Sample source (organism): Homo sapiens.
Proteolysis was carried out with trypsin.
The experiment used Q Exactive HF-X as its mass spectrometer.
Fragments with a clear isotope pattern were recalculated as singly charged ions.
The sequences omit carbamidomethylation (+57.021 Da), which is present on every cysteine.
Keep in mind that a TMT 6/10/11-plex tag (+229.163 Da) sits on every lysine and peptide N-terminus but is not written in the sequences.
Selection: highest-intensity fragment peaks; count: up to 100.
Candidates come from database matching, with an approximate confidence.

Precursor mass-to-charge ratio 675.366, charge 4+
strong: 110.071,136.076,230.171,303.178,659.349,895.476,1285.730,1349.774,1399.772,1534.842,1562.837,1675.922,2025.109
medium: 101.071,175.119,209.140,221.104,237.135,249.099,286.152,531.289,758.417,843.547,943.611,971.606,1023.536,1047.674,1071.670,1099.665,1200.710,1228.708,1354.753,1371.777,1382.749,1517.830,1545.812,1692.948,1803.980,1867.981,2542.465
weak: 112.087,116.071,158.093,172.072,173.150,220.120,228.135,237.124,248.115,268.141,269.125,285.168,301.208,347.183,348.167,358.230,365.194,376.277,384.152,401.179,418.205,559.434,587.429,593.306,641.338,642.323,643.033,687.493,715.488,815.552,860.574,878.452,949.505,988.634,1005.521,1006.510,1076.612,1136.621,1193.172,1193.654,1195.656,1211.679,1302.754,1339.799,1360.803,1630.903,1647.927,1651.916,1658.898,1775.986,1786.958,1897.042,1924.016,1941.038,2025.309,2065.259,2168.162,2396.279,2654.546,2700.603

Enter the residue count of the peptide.
The peptide has 18 residues.

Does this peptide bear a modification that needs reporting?
None to report.

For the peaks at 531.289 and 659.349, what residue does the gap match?
The gap equals 128.060 and corresponds to glutamine (Q), which has a residue mass of 128.059.

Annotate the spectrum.
101.071 (imm(Q)), 110.071 (imm(H)), 112.087 (imm(R-17)), 136.076 (imm(Y)), 158.093 (y1-17), 172.072 (internal-GN), 175.119 (y1), 209.140 (internal-HV-28), 228.135 (internal-VQ), 230.171 (whole tag), 237.135 (internal-HV), 285.168 (y2-18), 286.152 (y2-17), 303.178 (y2), 365.194 (internal-QHV), 401.179 (y3-17), 418.205 (y3), 531.289 (y4), 559.434 (a1), 587.429 (b1), 641.338 (y5-18), 642.323 (y5-17), 659.349 (y5), 687.493 (a2), 715.488 (b2), 758.417 (y6), 815.552 (a3), 843.547 (b3), 878.452 (y7-17), 895.476 (y7), 943.611 (a4), 971.606 (b4), 1005.521 (y8-18), 1006.510 (y8-17), 1023.536 (y8), 1071.670 (a5), 1099.665 (b5), 1136.621 (y9), 1200.710 (a6), 1211.679 (b6-17), 1228.708 (b6), 1285.730 (b7), 1371.777 (a8), 1382.749 (b8-17), 1399.772 (b8), 1534.842 (a9), 1545.812 (b9-17), 1562.837 (b9), 1647.927 (a10), 1658.898 (b10-17), 1675.922 (b10), 1775.986 (a11), 1786.958 (b11-17), 1803.980 (b11), 1924.016 (b12-17), 1941.038 (b12), 2168.162 (b14), 2396.279 (b16)

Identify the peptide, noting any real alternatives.
#1 KQQQQEGNYLQHVQLDQR (0.99)

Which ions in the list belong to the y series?
y1, y2, y3, y4, y5, y6, y7, y8 and y9.

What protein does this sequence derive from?
RanBP-type and C3HC4-type zinc finger-containing protein 1 (RBCK1, Q9BYM8), residues 254 to 271.

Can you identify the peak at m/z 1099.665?
It is b5 at m/z 1099.665: the first 5 residues (KQQQQ), charge 1+.